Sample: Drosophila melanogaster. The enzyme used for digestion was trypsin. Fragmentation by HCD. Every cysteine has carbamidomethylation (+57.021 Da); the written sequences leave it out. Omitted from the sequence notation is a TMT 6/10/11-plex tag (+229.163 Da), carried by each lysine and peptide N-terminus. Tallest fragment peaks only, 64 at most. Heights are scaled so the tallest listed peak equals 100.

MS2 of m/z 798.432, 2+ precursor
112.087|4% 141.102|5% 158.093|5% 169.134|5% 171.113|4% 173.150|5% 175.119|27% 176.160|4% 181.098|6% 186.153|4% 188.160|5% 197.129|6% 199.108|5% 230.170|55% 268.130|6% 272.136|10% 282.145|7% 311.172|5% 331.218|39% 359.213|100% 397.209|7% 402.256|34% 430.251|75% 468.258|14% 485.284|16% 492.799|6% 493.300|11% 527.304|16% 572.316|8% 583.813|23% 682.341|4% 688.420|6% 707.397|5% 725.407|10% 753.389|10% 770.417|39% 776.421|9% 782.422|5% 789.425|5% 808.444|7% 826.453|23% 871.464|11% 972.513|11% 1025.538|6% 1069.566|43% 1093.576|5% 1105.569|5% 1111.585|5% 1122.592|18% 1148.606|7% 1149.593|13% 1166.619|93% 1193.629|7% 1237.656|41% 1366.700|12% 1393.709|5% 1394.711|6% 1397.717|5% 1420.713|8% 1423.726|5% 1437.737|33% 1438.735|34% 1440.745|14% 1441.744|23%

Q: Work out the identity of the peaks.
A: 359.213: b1 | 1166.619: y11 | 430.251: b2 | 230.170: cleaved tag | 1069.566: y10 | 1237.656: y12 | 770.417: y7 | 331.218: a1 | 402.256: a2 | 175.119: y1 | 826.453: b6 | 583.813: y11(2+) | 527.304: b3 | 485.284: y4 | 468.258: y4-NH3 | 1149.593: y11-NH3 | 871.464: y8 | 972.513: y9 | 725.407: b5 | 272.136: y2-NH3 | 753.389: y7-NH3 | 572.316: y5 | 397.209: internal-PPTT | 1148.606: y11-H2O | 808.444: b6-H2O | 181.098: internal-PT-H2O | 197.129: internal-PV | 789.425: precursor-H2O(2+) | 1111.585: b9 | 1093.576: b9-H2O | 311.172: internal-PVN | 169.134: internal-PV-CO | 199.108: internal-PT | 158.093: y1-NH3 | 707.397: b5-H2O | 112.087: imm(R-NH3) | 171.113: internal-PT-CO

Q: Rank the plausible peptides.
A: EAPPTTPTSPVNR [confident, 99%]

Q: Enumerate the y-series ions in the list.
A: y1, y4, y5, y7, y8, y9, y10, y11 and y12.

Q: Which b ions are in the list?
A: b1, b2, b3, b5, b6 and b9.

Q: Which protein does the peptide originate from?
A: Large ribosomal subunit protein bL19m (mRpL19, Q9VHN6), residues 42 to 54.